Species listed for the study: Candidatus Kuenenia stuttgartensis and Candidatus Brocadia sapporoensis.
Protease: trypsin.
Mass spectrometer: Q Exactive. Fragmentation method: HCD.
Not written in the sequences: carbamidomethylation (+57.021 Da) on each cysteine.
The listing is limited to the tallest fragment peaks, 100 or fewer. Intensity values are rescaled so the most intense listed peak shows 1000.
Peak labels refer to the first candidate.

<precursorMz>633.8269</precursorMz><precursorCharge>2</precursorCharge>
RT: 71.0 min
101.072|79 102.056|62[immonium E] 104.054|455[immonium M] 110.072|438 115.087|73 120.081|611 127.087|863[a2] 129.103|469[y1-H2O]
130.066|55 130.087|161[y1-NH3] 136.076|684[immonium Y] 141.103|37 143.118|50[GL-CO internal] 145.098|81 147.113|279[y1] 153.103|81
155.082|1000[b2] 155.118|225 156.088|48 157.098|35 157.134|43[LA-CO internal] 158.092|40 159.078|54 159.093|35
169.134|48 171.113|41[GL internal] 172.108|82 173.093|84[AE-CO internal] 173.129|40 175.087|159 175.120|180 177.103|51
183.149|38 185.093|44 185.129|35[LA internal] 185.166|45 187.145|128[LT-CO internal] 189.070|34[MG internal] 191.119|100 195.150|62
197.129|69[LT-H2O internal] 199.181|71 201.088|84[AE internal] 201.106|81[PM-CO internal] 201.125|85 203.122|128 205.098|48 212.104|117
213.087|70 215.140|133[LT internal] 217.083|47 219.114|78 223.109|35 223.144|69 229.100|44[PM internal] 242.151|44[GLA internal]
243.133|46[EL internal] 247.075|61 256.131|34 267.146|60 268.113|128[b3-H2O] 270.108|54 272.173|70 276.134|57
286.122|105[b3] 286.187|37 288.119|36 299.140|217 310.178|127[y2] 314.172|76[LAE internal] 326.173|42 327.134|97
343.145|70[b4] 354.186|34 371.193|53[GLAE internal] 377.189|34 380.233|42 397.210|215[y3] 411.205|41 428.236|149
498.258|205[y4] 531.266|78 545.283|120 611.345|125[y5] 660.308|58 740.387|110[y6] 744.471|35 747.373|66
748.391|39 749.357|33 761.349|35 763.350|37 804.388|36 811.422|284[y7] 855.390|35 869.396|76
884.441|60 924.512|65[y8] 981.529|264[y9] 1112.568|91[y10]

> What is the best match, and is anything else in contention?
GPMGLAELTSYK
Probability: 0.99

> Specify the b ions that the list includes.
b2, b3 and b4.

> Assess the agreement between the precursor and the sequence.
The error is +5.3 ppm, given a calculated m/z of 633.8236.

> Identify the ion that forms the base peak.
The peak at m/z 155.082 is assigned to b2, which represents the first 2 residues (GP), charge 1+.